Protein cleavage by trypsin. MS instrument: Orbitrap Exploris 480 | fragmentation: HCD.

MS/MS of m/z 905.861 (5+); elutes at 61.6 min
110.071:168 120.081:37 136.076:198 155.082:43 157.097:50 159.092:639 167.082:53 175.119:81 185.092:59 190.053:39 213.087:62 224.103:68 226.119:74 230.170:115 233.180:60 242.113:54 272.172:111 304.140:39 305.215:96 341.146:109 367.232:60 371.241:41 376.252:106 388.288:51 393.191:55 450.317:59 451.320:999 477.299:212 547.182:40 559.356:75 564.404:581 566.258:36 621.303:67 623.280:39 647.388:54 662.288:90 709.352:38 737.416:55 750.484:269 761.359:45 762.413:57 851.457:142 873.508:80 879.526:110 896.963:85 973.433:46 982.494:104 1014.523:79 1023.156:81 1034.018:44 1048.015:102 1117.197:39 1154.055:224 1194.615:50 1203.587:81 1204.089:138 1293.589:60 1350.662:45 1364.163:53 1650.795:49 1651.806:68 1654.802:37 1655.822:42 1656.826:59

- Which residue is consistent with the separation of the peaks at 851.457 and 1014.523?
  The difference is 163.066, which corresponds to tyrosine (Y), residue mass 163.063.

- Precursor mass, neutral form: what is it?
  4524.269 Da, which is the difference m/z − 1.00728 multiplied by 5.

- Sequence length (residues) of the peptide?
  It contains 35 residues.

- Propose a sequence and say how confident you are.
  [TMTpro]-ATPYNYPVPVRDDGNMPDVPSHPQDPQGPSLEWLK[TMTpro]
Confidence in the match: very strong

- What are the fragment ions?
  immonium H (110.071) | immonium Y (136.076) | int GP (155.082) | int PS-CO (157.097) | immonium W (159.092) | int PS-H2O (167.082) | int PS (185.092) | int PD (213.087) | int GPS-H2O (224.103) | int PQ (226.119) | int GPS (242.113) | intact tag (305.215) | int PQD (341.146) | y3-NH3++ (367.232) | b1 (376.252) | y1 (451.320) | b2 (477.299) | y2 (564.404) | int PQDPQ (566.258) | int PQDPQG (623.280) | int PSHPQD (662.288) | b4 (737.416) | y3 (750.484) | b5 (851.457) | y4 (879.526) | b13++ (896.963) | b15++ (982.494) | b6 (1014.523) | b25+++ (1023.156) | b16++ (1048.015) | b28+++ (1117.197) | b18++ (1154.055) | b19++ (1203.587) | b19++ isotope (1204.089) | b22++ (1364.163)

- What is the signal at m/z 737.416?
  The identity of the m/z 737.416 peak is b4: the first 4 residues (ATPY), charge 1+.

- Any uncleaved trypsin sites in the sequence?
  The number of missed sites is 1: after R11.

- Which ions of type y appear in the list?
  y1, y2, y3 and y4.

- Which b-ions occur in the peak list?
  b1, b2, b4, b5, b6, b13, b15, b16, b18, b19, b22, b25 and b28.